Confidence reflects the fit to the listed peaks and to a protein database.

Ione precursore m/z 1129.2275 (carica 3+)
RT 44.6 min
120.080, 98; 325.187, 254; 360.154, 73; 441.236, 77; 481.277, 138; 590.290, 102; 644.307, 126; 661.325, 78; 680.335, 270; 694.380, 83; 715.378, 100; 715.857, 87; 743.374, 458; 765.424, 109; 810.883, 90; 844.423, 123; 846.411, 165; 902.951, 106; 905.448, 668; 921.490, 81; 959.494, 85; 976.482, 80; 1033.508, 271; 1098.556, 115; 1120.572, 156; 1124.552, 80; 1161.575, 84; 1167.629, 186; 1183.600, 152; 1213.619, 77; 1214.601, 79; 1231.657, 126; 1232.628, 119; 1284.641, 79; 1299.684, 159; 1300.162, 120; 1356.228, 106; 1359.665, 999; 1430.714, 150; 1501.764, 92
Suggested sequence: DFPVQGVPTELPGVAFTEAAPTQGAPFATEQGR [90%]
Modified residues: none | Chemical formula: C152H229N39O49 | Calculated mass: 3384.6626 Da | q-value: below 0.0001 | Protein: NADH-quinone oxidoreductase subunit C (nuoC, B2UPT7) | Residues: 149-181 | Order not shown by the fragments: D1-P3, V4-G6, P8-L11, P12-E18, P21-T22, P26-F27, T29-R33
Assignments: 590.290 (y5+) | 661.325 (y6+) | 905.448 (y8+) | 976.482 (y9+) | 1033.508 (y10+) | 1161.575 (y11+) | 1359.665 (y13+) | 680.335 (y13++) | 1430.714 (y14+) | 715.857 (y14++) | 1501.764 (y15+) | 360.154 (b3+) | 644.307 (b6+) | 743.374 (b7+) | 1183.600 (b11+) | 1214.601 (y24-NH3++) | 715.378 (a7+) | 325.187 (int. PVQ) | 441.236 (int. PTEL) | 481.277 (int. PVQGV) | 120.080 (F immonium)

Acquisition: Sample source (organism): Akkermansia muciniphila ATCC BAA-835. The sample: strain: MucT (ATCC BAA-835); material: cells; medium: basal medium; treatment: vehicle control; time: 12 h. Protein cleavage by trypsin. Instrument = Orbitrap Exploris 480; fragmentation = HCD.